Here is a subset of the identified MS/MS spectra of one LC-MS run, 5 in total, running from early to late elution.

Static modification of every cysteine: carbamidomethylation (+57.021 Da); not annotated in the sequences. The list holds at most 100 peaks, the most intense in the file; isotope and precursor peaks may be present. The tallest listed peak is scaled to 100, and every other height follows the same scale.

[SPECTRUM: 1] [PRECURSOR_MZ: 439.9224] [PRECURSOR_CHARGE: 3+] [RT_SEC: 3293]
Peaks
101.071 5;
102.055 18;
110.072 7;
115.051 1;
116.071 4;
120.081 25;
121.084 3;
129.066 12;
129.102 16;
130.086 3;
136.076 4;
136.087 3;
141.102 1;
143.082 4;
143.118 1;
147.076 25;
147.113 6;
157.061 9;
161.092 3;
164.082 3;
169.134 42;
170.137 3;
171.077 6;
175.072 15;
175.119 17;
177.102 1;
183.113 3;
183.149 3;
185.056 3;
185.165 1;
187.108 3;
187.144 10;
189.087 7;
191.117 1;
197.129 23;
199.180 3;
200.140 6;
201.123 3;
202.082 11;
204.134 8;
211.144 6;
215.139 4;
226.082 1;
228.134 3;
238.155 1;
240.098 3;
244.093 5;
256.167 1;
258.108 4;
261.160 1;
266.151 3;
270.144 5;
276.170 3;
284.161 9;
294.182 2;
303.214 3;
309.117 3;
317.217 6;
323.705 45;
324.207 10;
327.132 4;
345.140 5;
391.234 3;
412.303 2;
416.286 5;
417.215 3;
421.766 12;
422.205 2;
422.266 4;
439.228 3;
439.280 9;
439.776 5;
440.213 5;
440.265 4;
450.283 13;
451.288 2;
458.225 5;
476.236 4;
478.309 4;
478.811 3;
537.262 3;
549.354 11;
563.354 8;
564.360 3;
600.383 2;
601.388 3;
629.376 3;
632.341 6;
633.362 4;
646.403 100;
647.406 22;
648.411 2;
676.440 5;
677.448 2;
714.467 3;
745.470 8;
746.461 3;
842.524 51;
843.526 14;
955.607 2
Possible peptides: {"SSSTLPVPVFKR": "99%"}
Protein: C-X-C motif chemokine 13 (CXCL13, O43927); Location: 95-106; Organism: Homo sapiens
Fragment matches: immonium F (120.08) | immonium F 13C (121.08) | a2 (147.08) | b2-H2O (157.06) | internal-ST-CO (161.09) | internal-PV-CO (169.13) | internal-PV-CO 13C (170.14) | internal-ST-H2O (171.08) | b2 (175.07) | y1 (175.12) | internal-LP-CO (183.15) | internal-TL-CO (187.14) | internal-ST (189.09) | internal-PV (197.13) | internal-LP (211.14) | internal-TL (215.14) | b3-H2O (244.09) | internal-FK (276.17) | internal-PVP (294.18) | y2 (303.21) | y5++ (323.71) | y5++ 13C (324.21) | b4-H2O (345.14) | y7++ (421.77) | y7++ 13C (422.27) | y3 (450.28) | y3 13C (451.29) | b5-H2O (458.23) | b5 (476.24) | y8++ (478.31) | y8++ 13C (478.81) | y4 (549.35) | y5-NH3 (629.38) | y5 (646.40) | y5 13C (647.41) | y5 13C2 (648.41) | y6 (745.47) | y7 (842.52) | y7 13C (843.53) | y8 (955.61)

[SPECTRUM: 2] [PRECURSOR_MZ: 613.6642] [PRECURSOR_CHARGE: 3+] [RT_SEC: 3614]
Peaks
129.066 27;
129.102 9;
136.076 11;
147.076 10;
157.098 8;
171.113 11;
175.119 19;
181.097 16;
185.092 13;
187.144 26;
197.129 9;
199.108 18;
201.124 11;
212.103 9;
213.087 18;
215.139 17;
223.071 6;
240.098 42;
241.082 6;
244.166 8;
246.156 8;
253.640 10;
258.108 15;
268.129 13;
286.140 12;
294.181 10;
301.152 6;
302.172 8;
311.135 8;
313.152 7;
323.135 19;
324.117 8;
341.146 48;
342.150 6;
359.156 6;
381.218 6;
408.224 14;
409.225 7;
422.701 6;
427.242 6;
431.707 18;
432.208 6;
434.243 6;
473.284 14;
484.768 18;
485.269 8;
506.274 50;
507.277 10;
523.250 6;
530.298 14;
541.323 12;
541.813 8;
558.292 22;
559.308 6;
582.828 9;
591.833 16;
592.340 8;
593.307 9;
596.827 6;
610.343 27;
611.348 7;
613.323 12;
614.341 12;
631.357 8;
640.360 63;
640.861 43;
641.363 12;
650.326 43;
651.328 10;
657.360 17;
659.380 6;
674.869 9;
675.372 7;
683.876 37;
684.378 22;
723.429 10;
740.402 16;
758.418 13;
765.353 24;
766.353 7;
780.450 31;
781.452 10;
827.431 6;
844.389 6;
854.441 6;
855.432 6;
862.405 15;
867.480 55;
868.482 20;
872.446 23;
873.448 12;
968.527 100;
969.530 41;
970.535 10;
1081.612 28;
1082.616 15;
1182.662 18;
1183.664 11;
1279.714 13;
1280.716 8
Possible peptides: {"EQTLSPTITSGLHNIAR at M+1": "90%"}
Protein: Protein transport protein Sec31A (SEC31A, O94979); Location: 1159-1175; Organism: Homo sapiens
Fragment matches: internal-SP-CO (157.10) | internal-GL (171.11) | y1 (175.12) | internal-PT-H2O (181.10) | internal-SP (185.09) | internal-TL-CO (187.14) | internal-TL-H2O (197.13) | internal-PT (199.11) | internal-LS (201.12) | internal-TL (215.14) | b2-H2O (240.10) | b2-NH3 (241.08) | y2 (246.16) | b2 (258.11) | internal-SPT-H2O (268.13) | internal-SPT (286.14) | internal-TLS (302.17) | b3-H2O (341.15) | b3-H2O 13C (342.15) | b3 (359.16) | y8++ (434.24) | y4 (473.28) | y9++ (484.77) | y9++ 13C (485.27) | y11-H2O++ (582.83) | y11++ (591.83) | y11++ 13C (592.34) | y5 (610.34) | y5 13C (611.35) | y12-H2O++ (631.36) | y12++ (640.36) | y12++ 13C (640.86) | y12++ 13C2 (641.36) | y13-H2O++ (674.87) | y13-H2O++ 13C (675.37) | y13++ (683.88) | y13++ 13C (684.38) | y6 (723.43) | y7 (780.45) | y7 13C (781.45) | y8 (867.48) | y8 13C (868.48) | y9 (968.53) | y9 13C (969.53) | y9 13C2 (970.54) | y10 (1081.61) | y10 13C (1082.62) | y11 (1182.66) | y11 13C (1183.66) | y12 (1279.71) | y12 13C (1280.72)

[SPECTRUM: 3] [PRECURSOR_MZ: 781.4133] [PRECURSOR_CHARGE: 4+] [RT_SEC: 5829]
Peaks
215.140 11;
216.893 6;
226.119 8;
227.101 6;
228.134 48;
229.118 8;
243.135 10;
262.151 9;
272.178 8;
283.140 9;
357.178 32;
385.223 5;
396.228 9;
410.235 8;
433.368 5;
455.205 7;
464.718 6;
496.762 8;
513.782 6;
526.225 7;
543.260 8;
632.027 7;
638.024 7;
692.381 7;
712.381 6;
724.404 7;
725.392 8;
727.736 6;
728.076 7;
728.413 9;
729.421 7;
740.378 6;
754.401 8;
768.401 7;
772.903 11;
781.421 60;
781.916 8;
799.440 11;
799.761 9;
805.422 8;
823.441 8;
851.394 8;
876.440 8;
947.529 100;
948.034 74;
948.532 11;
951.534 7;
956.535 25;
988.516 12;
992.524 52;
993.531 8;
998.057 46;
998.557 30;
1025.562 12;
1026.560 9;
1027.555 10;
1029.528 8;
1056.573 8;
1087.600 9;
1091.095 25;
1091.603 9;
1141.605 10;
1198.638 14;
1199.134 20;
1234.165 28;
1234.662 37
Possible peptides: {"NLEWIAGGTWTPSALKFAYDRLIKESR": "90%"}
Protein: Collagen alpha-2(VI) chain (COL6A2, P12110); Location: 693-719; Organism: Homo sapiens
Fragment matches: internal-LE-CO (215.14) | b2 (228.13) | internal-LE (243.14) | y2 (262.15) | b3 (357.18) | internal-DRL (385.22) | b4-NH3 (526.23) | b4 (543.26) | y16+++ (632.03) | y18+++ (727.74) | y18+++ 13C (728.08) | y18+++ 13C2 (728.41) | precursor++++ (781.42) | y21+++ (799.44) | y16++ (947.53) | y16++ 13C (948.03) | y16++ 13C2 (948.53) | y17++ (998.06) | y17++ 13C (998.56) | y18++ (1091.10) | y18++ 13C (1091.60) | y19++ (1141.61) | y21++ (1198.64) | y21++ 13C (1199.13) | y22++ (1234.17) | y22++ 13C (1234.66)

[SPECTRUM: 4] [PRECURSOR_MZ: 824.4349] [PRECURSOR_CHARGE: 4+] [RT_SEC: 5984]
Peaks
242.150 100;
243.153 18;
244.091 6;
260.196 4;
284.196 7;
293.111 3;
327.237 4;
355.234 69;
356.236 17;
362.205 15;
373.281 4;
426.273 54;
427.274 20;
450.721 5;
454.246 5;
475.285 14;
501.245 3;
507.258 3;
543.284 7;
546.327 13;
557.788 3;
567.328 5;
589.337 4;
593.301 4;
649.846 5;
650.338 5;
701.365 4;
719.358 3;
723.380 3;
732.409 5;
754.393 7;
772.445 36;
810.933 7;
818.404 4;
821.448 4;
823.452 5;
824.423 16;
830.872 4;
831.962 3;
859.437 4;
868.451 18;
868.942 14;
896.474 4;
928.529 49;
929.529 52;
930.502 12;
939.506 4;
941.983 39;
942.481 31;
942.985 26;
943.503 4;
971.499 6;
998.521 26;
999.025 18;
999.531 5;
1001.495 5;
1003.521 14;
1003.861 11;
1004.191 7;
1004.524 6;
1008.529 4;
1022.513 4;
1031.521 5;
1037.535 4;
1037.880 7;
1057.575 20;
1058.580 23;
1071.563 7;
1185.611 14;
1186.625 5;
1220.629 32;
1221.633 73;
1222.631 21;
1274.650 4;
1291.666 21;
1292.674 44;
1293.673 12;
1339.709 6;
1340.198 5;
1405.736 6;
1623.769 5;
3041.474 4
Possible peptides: {"AITPPHPASQANIIFDITEGNLRDSFDIIK at M+1": "90%"}
Protein: Fibulin-1 (FBLN1, P23142); Location: 620-649; Organism: Homo sapiens
Fragment matches: y2 (260.20) | y3 (373.28) | b12++ (593.30) | b13++ (649.85) | y13++ (754.39) | y14++ (810.93) | y15-H2O++ (859.44) | y15++ (868.45) | y16++ (941.98) | y16++ 13C (942.48) | y16++ 13C2 (942.99) | y17++ (998.52) | y17++ 13C (999.03) | y17++ 13C2 (999.53) | y27+++ (1003.52) | y27+++ 13C (1003.86) | y27+++ 13C2 (1004.19) | y27+++ 13C3 (1004.52) | b20++ (1037.54) | b11 (1071.56) | b12 (1185.61) | b23-NH3++ (1220.63)

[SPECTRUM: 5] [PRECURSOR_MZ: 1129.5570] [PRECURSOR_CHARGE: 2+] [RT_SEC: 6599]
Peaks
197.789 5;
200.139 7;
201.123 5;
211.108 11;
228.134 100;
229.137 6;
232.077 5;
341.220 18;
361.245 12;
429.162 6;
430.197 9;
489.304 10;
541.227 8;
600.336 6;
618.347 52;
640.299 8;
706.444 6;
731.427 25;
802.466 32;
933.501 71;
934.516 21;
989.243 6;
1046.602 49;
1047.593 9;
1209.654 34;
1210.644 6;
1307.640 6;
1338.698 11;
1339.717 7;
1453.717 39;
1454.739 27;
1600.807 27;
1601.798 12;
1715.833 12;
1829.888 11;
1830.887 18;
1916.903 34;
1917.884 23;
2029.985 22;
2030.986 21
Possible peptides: {"VQLSNDFDEYIMAIEQTIK at M+1": "90%"}
Protein: Complement C3 (C3, P01024); Location: 1552-1570; Organism: Homo sapiens
Fragment matches: a2 (200.14) | internal-LS (201.12) | b2-NH3 (211.11) | b2 (228.13) | b2 13C (229.14) | b3 (341.22) | y3 (361.25) | internal-LSND (430.20) | y4 (489.30) | y5-H2O (600.34) | y5 (618.35) | b6-NH3 (640.30) | y6 (731.43) | y7 (802.47) | y8 (933.50) | y9 (1046.60) | y10 (1209.65) | y11 (1338.70) | y12 (1453.72) | y13 (1600.81) | y13 13C (1601.80) | y14 (1715.83) | y15 (1829.89) | y15 13C (1830.89) | y16 (1916.90) | y17 (2029.99) | y17 13C (2030.99)

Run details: Sample from Homo sapiens. Sample conditions: material: lung tissue; clinical group: adjacent non-malignant lung tissue; method: nanoLC-MS/MS, Q Exactive Plus, data-dependent, label-free. The sample was digested using trypsin. These are HCD spectra.